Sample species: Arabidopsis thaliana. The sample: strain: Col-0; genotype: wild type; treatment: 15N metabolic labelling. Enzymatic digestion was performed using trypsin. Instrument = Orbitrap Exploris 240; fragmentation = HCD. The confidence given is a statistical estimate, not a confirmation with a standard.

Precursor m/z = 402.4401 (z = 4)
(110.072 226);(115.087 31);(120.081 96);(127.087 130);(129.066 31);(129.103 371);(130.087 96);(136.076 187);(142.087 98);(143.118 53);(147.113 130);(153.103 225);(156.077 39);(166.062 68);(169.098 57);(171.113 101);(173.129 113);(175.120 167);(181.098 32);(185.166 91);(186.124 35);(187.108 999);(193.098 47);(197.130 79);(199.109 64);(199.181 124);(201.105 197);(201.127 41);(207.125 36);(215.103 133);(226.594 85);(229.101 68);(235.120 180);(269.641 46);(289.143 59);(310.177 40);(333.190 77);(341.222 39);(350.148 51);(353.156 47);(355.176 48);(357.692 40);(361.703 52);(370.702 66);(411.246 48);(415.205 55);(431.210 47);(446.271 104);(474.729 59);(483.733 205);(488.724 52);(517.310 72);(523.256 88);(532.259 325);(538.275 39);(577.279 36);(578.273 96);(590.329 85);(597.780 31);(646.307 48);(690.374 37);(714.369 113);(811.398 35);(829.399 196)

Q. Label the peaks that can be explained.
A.
147.113  y1+
341.222  y3+
171.113  y3++
714.369  y6+
357.692  y6++
829.399  y7+
415.205  y7++
483.733  y8++
532.259  y9++
355.176  y9+++
597.780  y10++
646.307  y11++
431.210  y11+++
215.103  b2+
129.103  y1-H2O+
130.087  y1-NH3+
187.108  a2+
181.098  internal-TP-H2O
199.109  internal-TP
201.105  internal-PM-CO
207.125  internal-PH-CO
229.101  internal-PM
235.120  internal-PH
350.148  internal-PHN[+0.9840]
110.072  H immonium

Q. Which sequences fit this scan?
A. DVTPMPHN[+0.9840]GC[+57.0215]RPPK - 0.99

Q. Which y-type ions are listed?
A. y1, y3, y6, y7, y8, y9, y10 and y11.

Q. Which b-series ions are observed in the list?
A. b2.

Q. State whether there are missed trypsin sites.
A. Zero missed sites.